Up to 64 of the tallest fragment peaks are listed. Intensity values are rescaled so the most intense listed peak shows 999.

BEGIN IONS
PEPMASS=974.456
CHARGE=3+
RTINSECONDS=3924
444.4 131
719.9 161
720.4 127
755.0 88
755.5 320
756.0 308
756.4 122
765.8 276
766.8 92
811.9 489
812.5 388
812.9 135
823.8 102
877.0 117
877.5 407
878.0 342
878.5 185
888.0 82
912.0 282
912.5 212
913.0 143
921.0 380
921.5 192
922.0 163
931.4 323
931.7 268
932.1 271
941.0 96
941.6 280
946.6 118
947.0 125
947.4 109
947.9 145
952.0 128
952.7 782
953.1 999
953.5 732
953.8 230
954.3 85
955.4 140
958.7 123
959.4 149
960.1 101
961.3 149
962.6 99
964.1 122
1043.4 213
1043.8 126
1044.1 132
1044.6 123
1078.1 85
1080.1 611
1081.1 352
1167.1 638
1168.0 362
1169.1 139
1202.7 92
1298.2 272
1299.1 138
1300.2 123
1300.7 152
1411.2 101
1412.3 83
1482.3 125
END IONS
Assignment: [TMT6plex]-LMHTGAGDQGGGQALMSPGSC[Carbamidomethyl]LEDFR 0.90
Elemental formula: C118[13C]4H194N35[15N]O41S3 | Monoisotopic mass: 2920.3469 Da | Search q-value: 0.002 | Organism: Homo sapiens | Precursor neutral mass: 2920.346 Da | Specificity: one end was not made by the enzyme | Order not shown by the fragments: L1-D8, Q9-Q13, P18-D24, F25-R26
Ions assigned: 1167.1 [y10], 1080.1 [y9], 811.9 [b15++], 877.5 [b16++], 921.0 [b17++], 1168.0 [y10 isotope], 1081.1 [y9 isotope], 755.5 [b14++], 1298.2 [y11], 719.9 [b13++], 1300.7 [b24++], 955.4 [y18++], 1299.1 [y11 isotope], 1482.3 [y13], 1411.2 [y12], 1412.3 [y12 isotope]

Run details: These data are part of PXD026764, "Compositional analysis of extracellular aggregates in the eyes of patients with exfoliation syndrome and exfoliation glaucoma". Taxonomy: Homo sapiens. Experimental condition: material: lens capsule; fraction: 23% acetonitrile elution step. Proteins were proteolysed with trypsin. Instrument = Orbitrap Fusion; fragmentation = CID. The fragment scans are low resolution (about ±0.5 m/z).